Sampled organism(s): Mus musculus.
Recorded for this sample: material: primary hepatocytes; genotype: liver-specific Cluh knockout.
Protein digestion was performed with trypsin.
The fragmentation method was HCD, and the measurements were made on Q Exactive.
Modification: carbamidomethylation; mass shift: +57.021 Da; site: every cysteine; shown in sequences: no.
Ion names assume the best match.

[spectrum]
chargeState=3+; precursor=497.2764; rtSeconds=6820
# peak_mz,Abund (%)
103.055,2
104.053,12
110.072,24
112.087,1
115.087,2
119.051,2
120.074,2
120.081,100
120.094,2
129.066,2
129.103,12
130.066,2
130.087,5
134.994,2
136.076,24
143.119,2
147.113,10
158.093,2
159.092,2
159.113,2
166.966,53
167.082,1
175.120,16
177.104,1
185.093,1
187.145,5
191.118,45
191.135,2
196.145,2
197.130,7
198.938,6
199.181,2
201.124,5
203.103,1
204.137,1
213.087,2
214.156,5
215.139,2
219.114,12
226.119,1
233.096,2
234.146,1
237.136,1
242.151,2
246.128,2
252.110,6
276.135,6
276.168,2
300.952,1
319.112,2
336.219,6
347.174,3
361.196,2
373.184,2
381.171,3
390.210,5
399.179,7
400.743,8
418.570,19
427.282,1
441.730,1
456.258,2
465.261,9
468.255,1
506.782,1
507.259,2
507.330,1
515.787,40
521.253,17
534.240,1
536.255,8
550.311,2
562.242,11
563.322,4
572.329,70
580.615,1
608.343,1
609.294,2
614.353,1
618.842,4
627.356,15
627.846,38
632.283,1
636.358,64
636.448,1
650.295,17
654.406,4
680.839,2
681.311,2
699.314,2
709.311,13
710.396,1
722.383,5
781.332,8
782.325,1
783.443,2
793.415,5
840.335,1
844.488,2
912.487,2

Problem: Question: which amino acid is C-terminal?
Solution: The residue is arginine (R).

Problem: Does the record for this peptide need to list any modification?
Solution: Negative.

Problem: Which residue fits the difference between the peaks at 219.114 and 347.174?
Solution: Gap of 128.060 observed, consistent with residue mass 128.059 for glutamine (Q).

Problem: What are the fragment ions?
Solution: 175.120 (y1 +R), 336.219 (y5^2), 400.743 (y6^2 +E), 465.261 (y7^2 +E), 515.787 (y8^2 +T), 572.329 (y9^2 +L), 636.358 (y10^2 +Q), 219.114 (b2 +AF), 347.174 (b3 +Q), 158.093 (y1-NH3), 427.282 (y3-NH3), 654.406 (y5-NH3), 783.443 (y6-NH3), 912.487 (y7-NH3), 456.258 (y7-H2O^2), 506.782 (y8-H2O^2), 563.322 (y9-H2O^2), 627.356 (y10-H2O^2), 627.846 (y10-NH3^2), 191.118 (a2), 187.145 (int LT-CO), 197.130 (int LT-H2O), 214.156 (int QL-CO), 215.139 (int LT), 242.151 (int QL), 276.135 (int FQ), 112.087 (imm. R-NH3), 120.081 (imm. F)

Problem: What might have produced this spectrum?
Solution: AFQLTEENIRLR
Match confidence: 0.99

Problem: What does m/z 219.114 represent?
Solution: Ion b2 is the peak at m/z 219.114: the first 2 residues (AF), charge 1+.

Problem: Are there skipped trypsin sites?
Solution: The enzyme failed to cut after R10, giving a count of 1.

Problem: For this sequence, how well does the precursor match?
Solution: m/z (calc) = 497.2756; error = +1.7 ppm.

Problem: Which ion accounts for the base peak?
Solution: Ion imm. F is the peak at m/z 120.081: the immonium ion of phenylalanine.